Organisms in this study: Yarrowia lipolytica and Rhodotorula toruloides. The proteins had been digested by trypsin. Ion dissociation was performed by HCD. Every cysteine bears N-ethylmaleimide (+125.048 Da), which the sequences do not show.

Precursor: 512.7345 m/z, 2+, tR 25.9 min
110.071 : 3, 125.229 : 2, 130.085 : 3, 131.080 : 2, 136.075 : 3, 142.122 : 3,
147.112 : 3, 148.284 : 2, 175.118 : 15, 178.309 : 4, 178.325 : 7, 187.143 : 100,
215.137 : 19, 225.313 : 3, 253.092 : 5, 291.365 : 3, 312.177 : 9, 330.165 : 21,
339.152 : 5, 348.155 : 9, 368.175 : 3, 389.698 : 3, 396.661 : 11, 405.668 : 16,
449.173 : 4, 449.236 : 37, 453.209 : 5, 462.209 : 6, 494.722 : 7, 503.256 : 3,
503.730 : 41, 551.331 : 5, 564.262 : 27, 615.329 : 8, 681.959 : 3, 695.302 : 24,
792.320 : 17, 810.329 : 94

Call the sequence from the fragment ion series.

The 2+ precursor ion, m/z 512.7345, has neutral mass 1023.454 Da.

The y ladder begins at 19.018 (water plus a proton) and is read from the C-terminus:
y1 175.118: +156.100 = R
y2 312.177: +137.059 = H
y3 449.236: +137.059 = H
y4 564.262: +115.026 = D
y5 695.302: +131.040 = M
y6 810.329: +115.027 = D
Subtracting the last y ion from MH+: 214.13 = a mass that would fit L/I + T

Stepping through the b ions from the N-terminus, beginning from a proton (1.007):
b2 215.137: +214.130 = a mass that would fit L/I + T
b3 330.165: +115.028 = D

Partial sequence: [gap 214.130]DMDHHR.

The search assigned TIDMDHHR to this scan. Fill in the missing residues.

The gap of 214.130 is TI, calculated 214.132.
The whole peptide comes to 1023.456 Da, against 1023.454 measured.

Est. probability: 0.99
Labelled peaks: {"110.071": "immonium H", "175.118": "y1", "187.143": "a2", "215.137": "b2", "253.092": "DH internal", "312.177": "y2", "330.165": "b3", "339.152": "y5-H2O^2", "348.155": "y5^2", "396.661": "y6-H2O^2", "405.668": "y6^2", "449.236": "y3", "453.209": "y7-H2O^2", "462.209": "y7^2", "503.730": "prec-H2O^2", "564.262": "y4", "695.302": "y5", "792.320": "y6-H2O", "810.329": "y6"}